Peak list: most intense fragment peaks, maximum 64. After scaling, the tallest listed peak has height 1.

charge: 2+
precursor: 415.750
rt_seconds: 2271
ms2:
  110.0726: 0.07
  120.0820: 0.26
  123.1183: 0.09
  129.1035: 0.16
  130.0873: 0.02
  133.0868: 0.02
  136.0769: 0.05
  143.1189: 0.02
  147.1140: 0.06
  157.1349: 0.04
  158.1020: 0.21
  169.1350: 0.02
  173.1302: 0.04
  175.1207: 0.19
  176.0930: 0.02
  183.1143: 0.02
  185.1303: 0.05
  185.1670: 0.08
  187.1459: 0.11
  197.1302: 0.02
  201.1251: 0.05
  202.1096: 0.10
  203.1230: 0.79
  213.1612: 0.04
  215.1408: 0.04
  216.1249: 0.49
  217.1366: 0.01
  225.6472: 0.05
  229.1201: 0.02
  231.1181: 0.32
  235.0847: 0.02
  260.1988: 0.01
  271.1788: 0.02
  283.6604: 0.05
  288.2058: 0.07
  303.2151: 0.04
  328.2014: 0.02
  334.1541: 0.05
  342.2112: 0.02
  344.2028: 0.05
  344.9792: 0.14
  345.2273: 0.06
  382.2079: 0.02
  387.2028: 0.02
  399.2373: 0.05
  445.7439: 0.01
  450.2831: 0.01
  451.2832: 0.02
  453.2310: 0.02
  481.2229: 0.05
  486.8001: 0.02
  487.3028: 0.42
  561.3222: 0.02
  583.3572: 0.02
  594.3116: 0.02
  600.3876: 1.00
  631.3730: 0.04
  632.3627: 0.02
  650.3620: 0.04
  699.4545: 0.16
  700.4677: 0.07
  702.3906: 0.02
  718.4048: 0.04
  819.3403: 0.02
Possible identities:
- MVLAAGLR	0.90
Modified residues: none
Molecular formula: C36H67N11O9S
Calculated mass: 829.4844 Da
Share of listed intensity explained: 55%
Protein: General transcription factor IIH subunit 1 (GTF2H1, P32780)
Location: 313-320
Species: Homo sapiens
Measured neutral mass: 829.485 Da
Stretches of unproven order: none
What each peak is: 600.3876 y(6), 203.1230 a(2), 487.3028 y(5), 231.1181 b(2), 175.1207 y(1), 699.4545 y(7), 185.1670 int(VL-CO), 288.2058 y(2), 345.2273 y(3), 185.1303 int(LA), 344.2028 b(3), 399.2373 y(4)-NH3, 157.1349 int(LA-CO), 213.1612 int(VL), 583.3572 y(6)-NH3, 328.2014 y(3)-NH3, 271.1788 y(2)-NH3

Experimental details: Species of origin: Homo sapiens. Fragmentation | HCD.